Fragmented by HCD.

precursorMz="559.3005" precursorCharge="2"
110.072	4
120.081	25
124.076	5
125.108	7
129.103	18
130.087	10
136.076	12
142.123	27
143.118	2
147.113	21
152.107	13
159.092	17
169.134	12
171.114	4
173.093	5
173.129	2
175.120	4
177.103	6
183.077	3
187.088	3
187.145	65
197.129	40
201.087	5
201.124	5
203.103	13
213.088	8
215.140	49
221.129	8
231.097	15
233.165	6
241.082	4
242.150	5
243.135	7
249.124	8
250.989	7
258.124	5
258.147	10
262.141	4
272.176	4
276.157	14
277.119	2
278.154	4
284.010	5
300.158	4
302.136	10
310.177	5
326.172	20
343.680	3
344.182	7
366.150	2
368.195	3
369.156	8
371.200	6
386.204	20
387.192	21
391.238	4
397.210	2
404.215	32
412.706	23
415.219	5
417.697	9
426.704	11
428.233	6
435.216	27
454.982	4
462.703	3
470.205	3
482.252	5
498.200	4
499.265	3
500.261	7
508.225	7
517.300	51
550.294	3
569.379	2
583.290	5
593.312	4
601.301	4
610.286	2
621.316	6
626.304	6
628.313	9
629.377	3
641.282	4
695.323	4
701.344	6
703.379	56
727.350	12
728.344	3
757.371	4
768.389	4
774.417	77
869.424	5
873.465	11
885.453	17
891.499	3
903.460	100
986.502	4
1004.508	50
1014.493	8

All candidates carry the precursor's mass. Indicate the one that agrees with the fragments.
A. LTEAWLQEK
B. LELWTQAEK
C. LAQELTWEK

Choice A (LTEAWLQEK).

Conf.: 99%
Annotated peaks: y7 at 903.460; y6 at 774.417; a2 at 187.145; y5 at 703.379; y4 at 517.300; y8 at 1004.508; b2 at 215.140; b2-18 at 197.129; y3 at 404.215; y3-17 at 387.192; y1 at 147.113; y3-18 at 386.204; b3-18 at 326.172; y1-18 at 129.103; Imm-W at 159.092; y7-18 at 885.453; int. TE at 231.097; y2 at 276.157; int. TE-28 at 203.103; int. TEA at 302.136; y2-18 at 258.147; y1-17 at 130.087; int. TE-18 at 213.088; b3 at 344.182; int. WLQ at 428.233; int. AW at 258.124; int. LQ at 242.150; int. EA at 201.087; b5-18 at 583.290; int. EA-28 at 173.093; b4 at 415.219; y8-18 at 986.502; b5 at 601.301; p-18^2+ at 550.294; int. EA-18 at 183.077; y5-17^2+ at 343.680; int. AWLQ at 499.265; b4-18 at 397.210